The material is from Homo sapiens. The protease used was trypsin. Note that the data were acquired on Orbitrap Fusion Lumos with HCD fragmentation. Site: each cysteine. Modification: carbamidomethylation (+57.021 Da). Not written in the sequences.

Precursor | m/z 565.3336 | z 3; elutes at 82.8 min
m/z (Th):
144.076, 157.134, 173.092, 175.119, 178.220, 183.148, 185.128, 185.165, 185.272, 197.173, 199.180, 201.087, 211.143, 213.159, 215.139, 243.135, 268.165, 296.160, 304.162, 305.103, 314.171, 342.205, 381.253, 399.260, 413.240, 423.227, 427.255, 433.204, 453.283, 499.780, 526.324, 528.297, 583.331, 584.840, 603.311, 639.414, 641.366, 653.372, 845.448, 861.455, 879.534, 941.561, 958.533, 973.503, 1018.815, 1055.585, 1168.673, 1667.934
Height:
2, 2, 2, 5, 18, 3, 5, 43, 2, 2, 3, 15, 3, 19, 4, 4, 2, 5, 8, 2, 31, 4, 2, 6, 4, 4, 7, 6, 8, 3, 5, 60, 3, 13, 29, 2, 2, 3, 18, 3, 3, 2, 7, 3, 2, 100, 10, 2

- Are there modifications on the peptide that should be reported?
  Yes, report a diglycine remnant of ubiquitin on K9.

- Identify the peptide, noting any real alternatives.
  VLEALLPLK[GG]GLEER
ID confidence: high, 99%
Other candidates: -

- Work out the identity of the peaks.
  157.134  internal AL-CO
173.092  internal EA-CO
175.119  y1
183.148  internal LP-CO
185.128  internal AL
185.165  a2
201.087  internal EA
211.143  internal LP
213.159  b2
215.139  internal LE-CO
243.135  internal LE
296.160  internal LEA-H2O
304.162  y2
314.171  internal LEA
342.205  b3
413.240  b4
423.227  y6^2
427.255  internal LEAL
433.204  y3
453.283  internal PLK[GG]
526.324  b5
528.297  y8^2
584.840  y9^2
603.311  y5
639.414  b6
845.448  y6
958.533  y7
1055.585  y8
1168.673  y9

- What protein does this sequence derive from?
  Fatty acid synthase (FASN, P49327), residues 2383 to 2396.

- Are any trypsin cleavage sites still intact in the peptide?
  None.